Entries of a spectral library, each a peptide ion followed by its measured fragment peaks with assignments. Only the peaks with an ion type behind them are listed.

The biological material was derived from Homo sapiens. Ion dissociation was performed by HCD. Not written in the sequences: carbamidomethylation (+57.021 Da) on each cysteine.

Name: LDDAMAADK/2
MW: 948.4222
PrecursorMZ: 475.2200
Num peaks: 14
129.102 6 y1-H2O
147.113 13 y1
201.124 58 a2
229.119 78 b2
262.140 15 y2
302.098 17 internal DDA
333.177 15 y3
344.146 16 b3
389.149 11 internal DAMA
404.213 46 y4
535.256 20 y5
606.292 44 y6
721.326 93 y7
836.347 100 y8
Match confidence: high, 99%

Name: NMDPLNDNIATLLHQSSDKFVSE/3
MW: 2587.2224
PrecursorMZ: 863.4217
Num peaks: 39
104.054 9 M immonium
110.072 8 H immonium
120.081 7 F immonium
148.061 6 y1
183.150 21 internal PL-CO
185.093 5 internal DP-CO
211.145 12 internal PL
213.088 7 internal DP
218.097 65 a2
229.065 43 b2-NH3
230.077 5 internal ND
235.093 23 y2
246.091 100 b2
325.188 11 internal PLN
343.108 6 b3-H2O
344.090 16 b3-NH3
361.119 44 b3
440.217 13 internal DPLN
554.260 5 internal PLNDN
582.272 5 y10²⁺
609.326 6 y5
667.344 7 internal PLNDNI
743.381 27 y20³⁺
781.401 8 y14²⁺
894.963 6 y16²⁺
898.420 6 y8
952.484 8 y17²⁺
1000.990 5 y18-NH3²⁺
1009.495 22 y18²⁺
1026.479 6 y9
1066.042 8 y19²⁺
1105.561 5 y20-H2O²⁺
1106.060 8 y20-NH3²⁺
1114.568 57 y20²⁺
1163.546 16 y10
1172.081 20 y21²⁺
1276.620 6 y11
1490.756 4 y13
1561.785 7 y14
Match confidence: high, 99%